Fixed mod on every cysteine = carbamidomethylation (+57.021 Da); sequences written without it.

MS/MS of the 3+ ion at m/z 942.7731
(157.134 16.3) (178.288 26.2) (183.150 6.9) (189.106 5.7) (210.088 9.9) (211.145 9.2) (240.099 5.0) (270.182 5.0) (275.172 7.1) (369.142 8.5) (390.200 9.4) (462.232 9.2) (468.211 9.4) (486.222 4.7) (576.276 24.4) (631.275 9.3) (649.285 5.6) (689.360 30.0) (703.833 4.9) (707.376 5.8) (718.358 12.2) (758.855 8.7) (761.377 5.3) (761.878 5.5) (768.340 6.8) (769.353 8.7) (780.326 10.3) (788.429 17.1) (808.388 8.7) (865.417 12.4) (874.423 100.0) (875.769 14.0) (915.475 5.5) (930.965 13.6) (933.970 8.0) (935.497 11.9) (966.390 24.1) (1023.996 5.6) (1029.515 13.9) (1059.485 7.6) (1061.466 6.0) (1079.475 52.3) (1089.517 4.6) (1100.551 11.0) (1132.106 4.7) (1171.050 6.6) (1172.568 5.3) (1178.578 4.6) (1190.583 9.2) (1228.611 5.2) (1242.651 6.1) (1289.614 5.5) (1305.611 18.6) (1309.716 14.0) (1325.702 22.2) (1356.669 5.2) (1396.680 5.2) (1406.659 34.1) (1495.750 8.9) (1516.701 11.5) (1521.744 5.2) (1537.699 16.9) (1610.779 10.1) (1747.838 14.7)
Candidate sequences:
#1 EQEVYMGEIPLMTDN(-17.03)GTFVINGTER, likely, 70%
What each peak is:
874.42 y16++
1079.48 b9
1406.66 y13
689.36 y6
576.28 y5
966.39 b8
1305.61 y12
788.43 y7
1537.70 y14
1747.84 y16
930.97 y17++
865.42 y16-H2O++
935.50 y8
780.33 b6
468.21 b4-H2O
631.28 b5-H2O
462.23 y4
1190.58 y11
211.15 int(IP)
769.35 y14++
369.14 b3-H2O
183.15 int(IP-CO)
1171.05 y21++
1061.47 b9-H2O
1024.00 y19++
649.29 b5
1289.61 b11
1172.57 y11-H2O
240.10 b2-H2O
703.83 y13++
486.22 b4
1089.52 y20++

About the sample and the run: Biological source: Escherichia coli. The sample: fraction: peptide SEC fraction 6. Protein cleavage by trypsin. Instrument and fragmentation method: Orbitrap Fusion Lumos, HCD.